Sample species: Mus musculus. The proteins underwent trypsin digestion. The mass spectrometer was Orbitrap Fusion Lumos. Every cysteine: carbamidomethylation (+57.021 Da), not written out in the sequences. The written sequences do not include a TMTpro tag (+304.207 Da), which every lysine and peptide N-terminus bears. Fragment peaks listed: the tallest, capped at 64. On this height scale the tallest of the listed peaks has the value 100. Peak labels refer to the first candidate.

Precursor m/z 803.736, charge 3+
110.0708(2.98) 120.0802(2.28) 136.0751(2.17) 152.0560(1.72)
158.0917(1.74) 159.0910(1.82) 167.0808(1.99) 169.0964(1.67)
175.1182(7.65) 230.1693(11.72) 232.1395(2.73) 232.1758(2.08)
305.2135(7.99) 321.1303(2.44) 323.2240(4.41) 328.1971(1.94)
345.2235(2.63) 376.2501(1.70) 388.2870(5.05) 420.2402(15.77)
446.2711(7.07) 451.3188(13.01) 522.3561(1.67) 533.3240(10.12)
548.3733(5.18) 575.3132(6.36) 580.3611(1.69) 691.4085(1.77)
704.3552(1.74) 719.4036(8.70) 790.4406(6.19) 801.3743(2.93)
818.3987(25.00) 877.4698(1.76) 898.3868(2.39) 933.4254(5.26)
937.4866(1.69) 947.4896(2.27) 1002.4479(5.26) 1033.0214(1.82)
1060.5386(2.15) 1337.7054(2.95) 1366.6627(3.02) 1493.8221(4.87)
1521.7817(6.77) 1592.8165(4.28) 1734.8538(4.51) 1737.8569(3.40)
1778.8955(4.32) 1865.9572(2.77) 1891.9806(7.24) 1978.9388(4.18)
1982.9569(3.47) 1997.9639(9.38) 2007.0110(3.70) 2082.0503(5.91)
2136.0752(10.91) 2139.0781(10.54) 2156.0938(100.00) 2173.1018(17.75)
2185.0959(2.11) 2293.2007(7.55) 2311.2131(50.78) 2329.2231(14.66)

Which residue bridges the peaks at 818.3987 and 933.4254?
Here the gap is 115.0267, a match for aspartate (D) with its residue mass of 115.0269.

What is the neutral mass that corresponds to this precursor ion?
The calculation (m/z − 1.00728) × 3 returns 2408.186 Da.

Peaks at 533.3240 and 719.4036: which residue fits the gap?
The residue matching the gap of 186.0796 is tryptophan (W), residue mass 186.0793.

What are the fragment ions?
m/z 175.1182: y1
m/z 232.1395: y2
m/z 345.2235: y3
m/z 446.2711: y4
m/z 575.3132: y5
m/z 704.3552: y6
m/z 818.3987: y7
m/z 933.4254: y8
m/z 420.2402: b1
m/z 533.3240: b2
m/z 719.4036: b3
m/z 790.4406: b4
m/z 877.4698: b5
m/z 158.0917: y1-NH3
m/z 328.1971: y3-NH3
m/z 801.3743: y7-NH3
m/z 1002.4479: y9-H3PO4
m/z 1521.7817: y11-H3PO4
m/z 1592.8165: y12-H3PO4
m/z 1778.8955: y13-H3PO4
m/z 1891.9806: y14-H3PO4
m/z 1493.8221: b8-H3PO4
m/z 1865.9572: b11-H3PO4
m/z 691.4085: a3
m/z 159.0910: imm W
m/z 305.2135: intact tag

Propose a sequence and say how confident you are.
DLWASKS(ph)DNEETLGR
Match probability: 0.98

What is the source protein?
LIM domain and actin-binding protein 1 (Lima1, Q9ERG0), residues 461 to 475.

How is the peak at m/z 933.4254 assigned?
The signal at m/z 933.4254 corresponds to y8, namely the last 8 residues (DNEETLGR), charge 1+.

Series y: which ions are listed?
y1, y2, y3, y4, y5, y6, y7 and y8.

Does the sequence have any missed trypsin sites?
1, on the C-terminal side of K6.